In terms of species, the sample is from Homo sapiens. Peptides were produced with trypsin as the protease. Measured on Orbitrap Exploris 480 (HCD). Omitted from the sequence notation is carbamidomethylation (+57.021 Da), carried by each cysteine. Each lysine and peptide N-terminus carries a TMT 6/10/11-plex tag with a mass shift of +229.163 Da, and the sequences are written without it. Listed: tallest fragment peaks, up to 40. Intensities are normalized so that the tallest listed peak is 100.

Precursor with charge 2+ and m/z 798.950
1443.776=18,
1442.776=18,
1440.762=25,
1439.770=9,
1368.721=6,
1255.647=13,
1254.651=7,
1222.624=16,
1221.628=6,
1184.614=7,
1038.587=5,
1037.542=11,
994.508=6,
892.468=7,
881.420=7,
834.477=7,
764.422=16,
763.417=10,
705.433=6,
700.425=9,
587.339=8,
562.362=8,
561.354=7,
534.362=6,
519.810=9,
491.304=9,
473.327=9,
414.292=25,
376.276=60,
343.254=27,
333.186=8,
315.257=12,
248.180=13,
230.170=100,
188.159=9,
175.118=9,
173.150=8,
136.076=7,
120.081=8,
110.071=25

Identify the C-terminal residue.
That is lysine (K).

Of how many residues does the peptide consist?
10 residues long.

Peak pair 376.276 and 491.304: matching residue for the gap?
The spacing of 115.028 matches aspartate (D), whose residue mass is 115.027.

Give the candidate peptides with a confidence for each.
LAFSDETLDK (0.99)

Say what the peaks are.
tag ion 230.170 | y1 376.276 | b1 343.254 | b2 414.292 | a1 315.257 | b5 763.417 | y2 491.304 | imm(F) 120.081 | b3 561.354 | y5 834.477 | b6 892.468 | y9 1254.651 | b9 1221.628 | y4 705.433